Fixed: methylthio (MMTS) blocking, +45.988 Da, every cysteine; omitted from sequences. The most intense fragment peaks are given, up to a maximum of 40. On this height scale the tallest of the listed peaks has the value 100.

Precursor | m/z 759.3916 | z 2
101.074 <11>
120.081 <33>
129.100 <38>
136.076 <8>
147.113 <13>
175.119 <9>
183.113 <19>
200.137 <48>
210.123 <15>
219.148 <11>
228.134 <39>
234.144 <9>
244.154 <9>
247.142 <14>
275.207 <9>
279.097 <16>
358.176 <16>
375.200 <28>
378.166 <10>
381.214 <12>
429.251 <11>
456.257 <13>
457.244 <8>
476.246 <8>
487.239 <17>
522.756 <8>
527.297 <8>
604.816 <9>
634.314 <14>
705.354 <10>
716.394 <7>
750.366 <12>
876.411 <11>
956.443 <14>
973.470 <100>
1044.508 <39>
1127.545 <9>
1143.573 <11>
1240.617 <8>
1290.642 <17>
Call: QVFVAPGNAGTANSGK (near certain)
Modifications: none
Formula: C65H104N20O22
Matched intensity: 71%
Bonds covered: 9 of 15
Measured neutral mass: 1516.769 Da
Residues the ladder does not order: Q1-V2, G7-N8, G10-T11, A12-G15
Assignments:
973.470 y11
200.137 a2
228.134 b2
1044.508 y12
120.081 imm. F
375.200 b3
1290.642 y14
487.239 y11²⁺
358.176 b3-NH3
210.123 b2-H2O
956.443 y11-NH3
634.314 y7
247.142 int VF
147.113 y1
456.257 b4-H2O
876.411 y10
219.148 int VF-CO
1143.573 y13
705.354 y8
527.297 b5-H2O
457.244 b4-NH3
476.246 y5
522.756 y12²⁺

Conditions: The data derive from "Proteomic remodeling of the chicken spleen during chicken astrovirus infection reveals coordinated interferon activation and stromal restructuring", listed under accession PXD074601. Origin (species): Gallus gallus. The digest was prepared with trypsin. Acquired on Q Exactive.